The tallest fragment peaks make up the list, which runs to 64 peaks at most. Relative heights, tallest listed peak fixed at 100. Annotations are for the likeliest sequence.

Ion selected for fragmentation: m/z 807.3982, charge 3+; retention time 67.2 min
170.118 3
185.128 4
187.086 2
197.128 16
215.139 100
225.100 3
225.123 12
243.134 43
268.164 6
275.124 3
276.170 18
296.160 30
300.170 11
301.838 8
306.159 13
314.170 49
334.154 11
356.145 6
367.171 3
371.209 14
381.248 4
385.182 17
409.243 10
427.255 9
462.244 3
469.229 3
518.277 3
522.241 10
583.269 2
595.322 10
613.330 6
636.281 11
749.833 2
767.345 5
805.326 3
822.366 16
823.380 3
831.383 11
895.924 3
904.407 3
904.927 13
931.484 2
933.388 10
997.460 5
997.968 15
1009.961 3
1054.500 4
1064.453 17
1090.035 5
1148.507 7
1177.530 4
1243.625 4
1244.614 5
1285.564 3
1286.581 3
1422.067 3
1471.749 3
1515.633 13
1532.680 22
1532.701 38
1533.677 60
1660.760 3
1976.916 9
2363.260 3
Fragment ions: 185.128 (internal-IA) | 215.139 (a2) | 225.123 (b2-H2O) | 243.134 (b2) | 275.124 (internal-HH) | 276.170 (internal-FK) | 296.160 (b3-H2O) | 300.170 (internal-LW) | 306.159 (internal-WF-CO) | 314.170 (b3) | 334.154 (internal-WF) | 356.145 (internal-PEE) | 367.171 (y4-H2O) | 371.209 (internal-ALW) | 385.182 (y4) | 409.243 (b4-H2O) | 427.255 (b4) | 462.244 (internal-WFK) | 469.229 (internal-PEEL) | 518.277 (internal-ALWF) | 522.241 (y5) | 583.269 (internal-PEELN) | 595.322 (b5-H2O) | 613.330 (b5) | 636.281 (y6) | 805.326 (y7-NH3) | 822.366 (y7) | 895.924 (y15-NH3++) | 904.407 (y15++) | 933.388 (y8-NH3) | 997.460 (y16++) | 1064.453 (y9) | 1177.530 (y10) | 1243.625 (b10) | 1515.633 (y13-NH3) | 1532.680 (y13) | 1660.760 (y14) | 1976.916 (y16-NH3)
ID: EIALWFKPEELNQWNHHSAA
Confidence in the match: 99%
Other possibilities: none found
Mass error: +0.8 ppm | Share of listed intensity explained: 69% | Bonds covered: 12 of 19 | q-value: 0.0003 | Organism: Sordaria macrospora | Neutral mass: 2419.173 Da

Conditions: The analysed material came from Sordaria macrospora. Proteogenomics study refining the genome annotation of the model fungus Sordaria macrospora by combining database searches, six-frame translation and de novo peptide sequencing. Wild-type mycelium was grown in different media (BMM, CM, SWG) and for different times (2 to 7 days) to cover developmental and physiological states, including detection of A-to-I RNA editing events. Conditions of this sample: strain: R19027 (wild type); genotype: wild type; genome: PRJNA391581; material: mycelium; time: 7 days; medium: BMM liquid medium; method: trypsin digestion, pH 8. Proteins were proteolysed with trypsin.